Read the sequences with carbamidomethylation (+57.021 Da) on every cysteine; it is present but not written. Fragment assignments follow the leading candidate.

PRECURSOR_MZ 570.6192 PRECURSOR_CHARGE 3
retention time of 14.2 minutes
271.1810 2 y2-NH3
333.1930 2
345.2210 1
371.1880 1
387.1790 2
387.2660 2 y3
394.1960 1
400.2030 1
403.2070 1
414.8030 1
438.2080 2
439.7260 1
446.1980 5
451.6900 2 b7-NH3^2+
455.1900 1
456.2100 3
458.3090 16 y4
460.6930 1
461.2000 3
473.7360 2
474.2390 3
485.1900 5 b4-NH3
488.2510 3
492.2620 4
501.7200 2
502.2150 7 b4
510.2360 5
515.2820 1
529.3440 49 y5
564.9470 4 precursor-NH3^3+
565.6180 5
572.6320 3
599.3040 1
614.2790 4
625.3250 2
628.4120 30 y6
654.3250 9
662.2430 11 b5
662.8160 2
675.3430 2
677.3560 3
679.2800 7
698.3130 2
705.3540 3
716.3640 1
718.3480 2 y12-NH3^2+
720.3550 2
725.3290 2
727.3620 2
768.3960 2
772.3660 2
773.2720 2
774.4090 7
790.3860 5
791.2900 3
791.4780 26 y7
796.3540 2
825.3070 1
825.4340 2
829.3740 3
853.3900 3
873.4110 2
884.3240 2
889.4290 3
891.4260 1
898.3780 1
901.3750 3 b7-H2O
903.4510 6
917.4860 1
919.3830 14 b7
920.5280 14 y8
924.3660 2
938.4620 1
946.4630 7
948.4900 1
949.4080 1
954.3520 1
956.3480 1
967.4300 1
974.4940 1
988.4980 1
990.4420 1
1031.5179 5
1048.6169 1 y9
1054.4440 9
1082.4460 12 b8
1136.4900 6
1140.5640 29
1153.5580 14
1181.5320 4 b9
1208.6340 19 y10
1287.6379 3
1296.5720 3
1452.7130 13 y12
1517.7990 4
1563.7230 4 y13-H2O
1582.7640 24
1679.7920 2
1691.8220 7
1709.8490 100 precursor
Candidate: KEEDCKEYVAAVLR
Confidence: confident
Chemical formula: C73H120N20O25S
Monoisotopic mass: 1708.8454 Da
Precursor error: -5.6 ppm
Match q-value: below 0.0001
Source protein: Vacuolar protein sorting-associated protein 11 homolog (Vps11, Q91W86)
Organism: Mus musculus
Measured neutral mass: 1708.836 Da

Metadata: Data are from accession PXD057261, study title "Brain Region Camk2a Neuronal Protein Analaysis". This sample is of Mus musculus origin. Recorded for this sample: extract: BONCAT-labelled protein enrichment (DBCO beads). The digestion used trypsin. The instrument was timsTOF Pro.